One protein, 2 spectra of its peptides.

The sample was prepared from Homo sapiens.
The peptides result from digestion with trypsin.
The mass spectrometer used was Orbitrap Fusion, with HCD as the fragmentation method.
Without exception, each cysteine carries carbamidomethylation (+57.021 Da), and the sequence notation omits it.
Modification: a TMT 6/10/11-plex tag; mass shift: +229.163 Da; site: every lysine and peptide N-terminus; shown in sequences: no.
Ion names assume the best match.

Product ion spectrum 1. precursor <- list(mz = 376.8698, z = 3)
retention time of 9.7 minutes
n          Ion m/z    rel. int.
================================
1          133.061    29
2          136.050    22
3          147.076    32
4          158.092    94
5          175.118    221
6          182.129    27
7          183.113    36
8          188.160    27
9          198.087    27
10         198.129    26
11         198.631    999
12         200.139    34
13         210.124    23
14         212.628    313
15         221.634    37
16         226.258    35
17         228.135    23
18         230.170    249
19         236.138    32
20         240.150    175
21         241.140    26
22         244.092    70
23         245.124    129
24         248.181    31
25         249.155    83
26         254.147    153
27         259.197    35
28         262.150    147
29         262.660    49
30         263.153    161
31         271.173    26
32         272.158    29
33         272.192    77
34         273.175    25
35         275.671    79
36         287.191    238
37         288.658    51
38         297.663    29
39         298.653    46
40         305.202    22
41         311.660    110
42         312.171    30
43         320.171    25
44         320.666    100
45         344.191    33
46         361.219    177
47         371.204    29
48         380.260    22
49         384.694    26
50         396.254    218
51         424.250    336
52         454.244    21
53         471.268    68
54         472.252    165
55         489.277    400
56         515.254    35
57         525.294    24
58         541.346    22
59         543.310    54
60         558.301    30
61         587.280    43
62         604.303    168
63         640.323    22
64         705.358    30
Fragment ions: y1 +R (175.12) | y2 +S (262.15) | y3 +V (361.22) | y4 +Q (489.28) | y5 +N[+0.9840] (604.30) | y6 +T (705.36) | b1 +G (287.19) | b2 +H (424.25) | b2(2+) (212.63) | b3 +T (525.29) | b3(2+) (263.15) | b4 +N[+0.9840] (640.32) | b4(2+) (320.67) | b5(2+) +Q (384.69) | y1-NH3 (158.09) | y2-NH3 (245.12) | y3-NH3 (344.19) | y4-H2O (471.27) | y4-NH3 (472.25) | y4-H2O(2+) (236.14) | y5-NH3 (587.28) | b3-H2O(2+) (254.15) | b4-H2O(2+) (311.66) | a1 (259.20) | a2 (396.25) | internal-QV-CO (200.14) | internal-QV (228.14) | internal-N[+0.9840]Q (244.09) | cleaved tag (230.17)
Leading candidate: GHTN[+0.9840]QVSR, secure, 99%

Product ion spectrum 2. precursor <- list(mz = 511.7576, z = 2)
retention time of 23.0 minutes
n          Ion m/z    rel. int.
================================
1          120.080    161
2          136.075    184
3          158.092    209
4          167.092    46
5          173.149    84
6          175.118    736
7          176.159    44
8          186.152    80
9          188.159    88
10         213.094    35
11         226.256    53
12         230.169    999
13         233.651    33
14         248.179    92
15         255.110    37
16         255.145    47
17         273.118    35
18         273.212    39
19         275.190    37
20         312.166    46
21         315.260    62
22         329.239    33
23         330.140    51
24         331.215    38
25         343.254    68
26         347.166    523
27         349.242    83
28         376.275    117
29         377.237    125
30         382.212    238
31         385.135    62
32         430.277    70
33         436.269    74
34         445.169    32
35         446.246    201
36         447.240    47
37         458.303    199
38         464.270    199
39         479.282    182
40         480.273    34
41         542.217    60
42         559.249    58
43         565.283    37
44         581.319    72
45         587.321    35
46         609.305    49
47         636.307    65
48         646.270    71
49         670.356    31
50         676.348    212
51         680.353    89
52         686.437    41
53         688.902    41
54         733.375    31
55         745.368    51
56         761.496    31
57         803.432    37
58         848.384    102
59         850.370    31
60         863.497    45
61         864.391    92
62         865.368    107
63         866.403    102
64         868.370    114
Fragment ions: y1 +R (175.12) | y3 +GN[+0.9840] (347.17) | y5 +PD (559.25) | y6 +S (646.27) | b1 +F (377.24) | b2 +S (464.27) | b4 +PD (676.35) | b5 +G (733.38) | b6 +N[+0.9840] (848.38) | y1-NH3 (158.09) | y2-NH3 (273.12) | y3-NH3 (330.14) | y4-NH3 (445.17) | y5-NH3 (542.22) | a1 (349.24) | a2 (436.27) | internal-PDGN[+0.9840] (385.14) | immonium F (120.08) | cleaved tag (230.17)
Leading candidate: FSPDGN[+0.9840]R, secure, 98%

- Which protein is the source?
  WD repeat-containing protein 1 (WDR1, O75083).

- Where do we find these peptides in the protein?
  FSPDGNR (197-203), GHTNQVSR (363-370).

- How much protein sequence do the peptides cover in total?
  15 of 606 residues, which is 2%.